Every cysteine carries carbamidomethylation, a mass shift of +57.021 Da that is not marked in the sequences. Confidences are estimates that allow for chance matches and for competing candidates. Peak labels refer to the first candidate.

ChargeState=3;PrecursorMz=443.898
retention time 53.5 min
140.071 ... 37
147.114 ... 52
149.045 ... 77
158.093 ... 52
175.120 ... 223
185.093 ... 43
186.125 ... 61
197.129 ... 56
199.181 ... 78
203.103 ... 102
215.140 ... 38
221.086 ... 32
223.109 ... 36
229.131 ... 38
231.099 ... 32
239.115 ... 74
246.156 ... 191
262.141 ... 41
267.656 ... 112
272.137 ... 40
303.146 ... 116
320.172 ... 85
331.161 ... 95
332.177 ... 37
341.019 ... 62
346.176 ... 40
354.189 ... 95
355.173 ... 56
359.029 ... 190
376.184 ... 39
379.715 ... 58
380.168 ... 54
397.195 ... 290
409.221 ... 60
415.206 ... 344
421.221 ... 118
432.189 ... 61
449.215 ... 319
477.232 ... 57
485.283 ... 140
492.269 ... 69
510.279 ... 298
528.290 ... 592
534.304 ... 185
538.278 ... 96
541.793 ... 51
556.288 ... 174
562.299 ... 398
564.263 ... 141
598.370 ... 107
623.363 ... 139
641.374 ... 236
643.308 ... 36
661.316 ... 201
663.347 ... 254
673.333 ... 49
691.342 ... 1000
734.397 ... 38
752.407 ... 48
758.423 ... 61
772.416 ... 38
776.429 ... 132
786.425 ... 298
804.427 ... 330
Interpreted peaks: 147.114 y(1)+, 239.115 b(2)+, 262.141 y(2)+, 331.161 y(6)++, 376.184 y(3)+, 409.221 b(4)+, 477.232 y(4)+, 538.278 b(5)-H2O+, 556.288 b(5)+, 564.263 y(5)+, 643.308 y(6)-H2O+, 661.316 y(6)+
Proposed sequence: HTLGFLPSTNDK (0.90)
Mods: none
Intensity explained: 12%
Cleavages seen: 9 of 11
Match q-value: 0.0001
Neutral mass: 1328.672 Da

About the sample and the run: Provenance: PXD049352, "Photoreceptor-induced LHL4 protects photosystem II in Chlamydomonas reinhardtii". Sample from Chlamydomonas reinhardtii. The protein sample was treated with trypsin for digestion. The instrument used was Orbitrap Exploris 480.